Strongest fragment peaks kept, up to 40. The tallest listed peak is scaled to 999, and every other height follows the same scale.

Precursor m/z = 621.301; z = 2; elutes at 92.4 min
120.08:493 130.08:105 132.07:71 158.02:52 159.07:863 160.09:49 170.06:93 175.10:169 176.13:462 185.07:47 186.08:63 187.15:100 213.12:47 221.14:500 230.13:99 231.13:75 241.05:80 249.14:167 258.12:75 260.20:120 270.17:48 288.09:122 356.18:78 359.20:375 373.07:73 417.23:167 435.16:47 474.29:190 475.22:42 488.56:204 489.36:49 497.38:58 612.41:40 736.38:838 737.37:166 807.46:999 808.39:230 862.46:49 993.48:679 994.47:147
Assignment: FTWADFDAIR
Conf.: near certain
PTMs: none; Elemental formula: C59H80N14O16; Theoretical neutral mass: 1240.5877 Da; Matched intensity: 71%; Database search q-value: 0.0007; Observed mass: 1240.587 Da
Labelled peaks:
ion	m/z
y1-NH3	158.02
immonium W	159.07
y1	175.10
a2	221.14
b2	249.14
y2-H2O	270.17
y2	288.09
y3	359.20
b3-H2O	417.23
b3	435.16
y4	474.29
y4 M+1	475.22
y8 2+	497.38
parent-H2O 2+	612.41
y6	736.38
y6 M+1	737.37
y7	807.46
y7 M+1	808.39
y8	993.48
y8 M+1	994.47

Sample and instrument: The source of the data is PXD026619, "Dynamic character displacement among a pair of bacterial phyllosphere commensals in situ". The study covers Rhizobium sp. Leaf68 and Sphingomonas sp. Leaf257. The digestion used trypsin. Note that the data were acquired on Orbitrap Fusion with HCD fragmentation. Low-resolution MS/MS; allow 0.5 m/z on fragment masses.